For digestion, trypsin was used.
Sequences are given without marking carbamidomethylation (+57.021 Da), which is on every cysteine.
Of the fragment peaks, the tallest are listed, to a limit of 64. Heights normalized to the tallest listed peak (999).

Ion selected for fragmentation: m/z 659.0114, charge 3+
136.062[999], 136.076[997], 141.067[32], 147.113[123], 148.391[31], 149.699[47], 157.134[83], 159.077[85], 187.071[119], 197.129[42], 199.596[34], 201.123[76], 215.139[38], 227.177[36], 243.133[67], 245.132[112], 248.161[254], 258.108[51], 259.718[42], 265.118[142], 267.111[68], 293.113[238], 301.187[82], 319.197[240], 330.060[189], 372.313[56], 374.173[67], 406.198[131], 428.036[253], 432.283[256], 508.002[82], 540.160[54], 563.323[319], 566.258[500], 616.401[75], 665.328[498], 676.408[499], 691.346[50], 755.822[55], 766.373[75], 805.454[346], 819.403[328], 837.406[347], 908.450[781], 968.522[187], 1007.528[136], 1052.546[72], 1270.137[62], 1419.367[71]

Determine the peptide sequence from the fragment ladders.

Neutral mass 1974.012 Da (precursor m/z 659.0114, 3+).

y ladder, read from the C-terminal end, beginning with water plus a proton (19.018):
y1 147.113: +128.095 = K
y2 248.161: +101.048 = T
y3 319.197: +71.036 = A
y4 432.283: +113.086 = L/I
y5 563.323: +131.040 = M
y6 676.408: +113.085 = L/I
y7 805.454: +129.046 = E
y8 968.522: +163.068 = Y
Subtract the last y ion from the whole peptide (MH+): 1006.50 = a gap, not read here

The b ladder begins at 1.007 (a proton) and is read from the N-terminus:
b 187.071: +186.064 = possibly W, or A + D, or E + G (order not shown)
b 566.258: +379.187 = a gap, not read here
b 665.328: +99.070 = V
b 766.373: +101.045 = T
b 837.406: +71.033 = A
b 908.450: +71.044 = A
b 1007.528: +99.078 = V

Result: (186.064 Da)(379.187 Da)VTAAVYELMLATK, incomplete where a mass is shown. L = Leu or Ile.

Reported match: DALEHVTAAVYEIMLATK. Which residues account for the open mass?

186.064: DA, 186.064 by calculation
379.187: LEH, 379.186 by calculation
The peptide's calculated mass is 1974.013 Da.

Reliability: high
Ion assignments: 147.113 -> y1 +K, 248.161 -> y2 +T, 319.197 -> y3 +A, 432.283 -> y4 +L, 563.323 -> y5 +M, 676.408 -> y6 +I, 805.454 -> y7 +E, 968.522 -> y8 +Y, 187.071 -> b2 +DA, 566.258 -> b5 +LEH, 665.328 -> b6 +V, 766.373 -> b7 +T, 837.406 -> b8 +A, 908.450 -> b9 +A, 1007.528 -> b10 +V, 301.187 -> y3-H2O, 819.403 -> b8-H2O, 159.077 -> a2, 201.123 -> int. VT, 215.139 -> int. LE-CO, 243.133 -> int. LE, 245.132 -> int. IM, 265.118 -> int. YE-CO, 267.111 -> int. EH, 293.113 -> int. YE, 374.173 -> int. EIM, 406.198 -> int. YEI, 136.076 -> imm Y